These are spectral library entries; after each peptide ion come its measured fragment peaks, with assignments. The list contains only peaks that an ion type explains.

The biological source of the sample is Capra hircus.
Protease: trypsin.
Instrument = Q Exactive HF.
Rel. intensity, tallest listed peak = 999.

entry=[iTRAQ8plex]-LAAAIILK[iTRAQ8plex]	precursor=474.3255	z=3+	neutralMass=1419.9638
ProductMz	Int.	Annotation
418.291	623	b1
451.316	642	y1
489.326	651	b2
560.367	746	b3
564.403	517	y2
631.402	999	b4
744.481	506	b5
Posterior probability: 99%

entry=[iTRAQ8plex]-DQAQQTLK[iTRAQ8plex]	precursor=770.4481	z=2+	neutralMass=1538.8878
ProductMz	Int.	Annotation
101.071	100	immonium Q
305.208	101	whole tag
420.235	999	b1
451.313	348	y1
520.295	119	a2
548.295	451	b2
564.400	150	y2
591.335	161	a3
619.330	418	b3
665.452	111	y3
719.399	100	a4
747.388	392	b4
875.452	276	b5
958.484	220	b6-H2O
976.487	157	b6
1089.587	107	b7
Posterior probability: 99%

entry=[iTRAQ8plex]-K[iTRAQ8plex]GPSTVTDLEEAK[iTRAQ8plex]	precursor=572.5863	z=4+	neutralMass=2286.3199
ProductMz	Int.	Annotation
102.055	469	immonium E
155.081	62	int GP
201.124	111	int TV
305.208	121	whole tag
369.256	272	b1++
397.767	226	b2++
451.314	531	y1
480.805	90	b4-H2O++
489.811	132	b4++
522.352	348	y2
531.328	281	b5-H2O++
540.333	282	b5++
589.868	143	b6++
631.383	66	b7-H2O++
633.382	63	y3-H2O
640.398	63	b7++
651.394	151	y3
688.898	110	b8-H2O++
697.905	999	b8++
737.502	80	b1
754.450	58	b9++
Posterior probability: 99%

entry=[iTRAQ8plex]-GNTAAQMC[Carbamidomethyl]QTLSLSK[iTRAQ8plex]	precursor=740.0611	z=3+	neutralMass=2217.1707
ProductMz	Int.	Annotation
101.071	211	immonium Q
104.053	280	immonium M
133.043	285	immonium C(cam)
200.103	115	int AQ
289.097	163	int C[Carbamidomethyl]Q
292.079	92	int MC[Carbamidomethyl]
305.209	109	whole tag
362.231	95	b1
451.315	276	y1
476.273	161	b2
538.347	507	y2
559.310	91	b3-H2O
577.321	293	b3
620.363	93	a4
648.359	558	b4
651.432	194	y3
691.401	77	a5
719.395	540	b5
819.459	121	a6
847.454	999	b6
851.549	134	y5
978.495	346	b7
1138.525	109	b8
Posterior probability: 99%

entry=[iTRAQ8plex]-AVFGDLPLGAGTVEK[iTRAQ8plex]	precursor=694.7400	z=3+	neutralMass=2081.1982
ProductMz	Int.	Annotation
183.149	291	int LP-CO
211.144	111	int LP
268.165	243	int PLG
305.208	145	whole tag
320.124	99	int FGD
376.245	384	b1
447.318	69	a2
451.314	282	y1
475.314	382	b2
562.344	86	y2-H2O
580.358	299	y2
622.384	127	b3
679.425	175	y3
794.431	999	b5
837.493	136	y5
879.524	67	a6
907.515	623	b6
965.555	81	y7
Posterior probability: 99%

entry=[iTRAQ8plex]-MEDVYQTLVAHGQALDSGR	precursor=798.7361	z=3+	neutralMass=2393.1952
ProductMz	Int.	Annotation
101.071	256	immonium Q
110.071	999	immonium H
136.076	772	immonium Y
175.119	405	y1
305.210	191	whole tag
319.173	639	y3
436.249	175	b1
680.320	625	b3
779.389	594	b4
803.406	524	y8
940.462	249	y9
942.451	314	b5
1011.507	287	y10
1153.571	165	b7-H2O
Posterior probability: 99%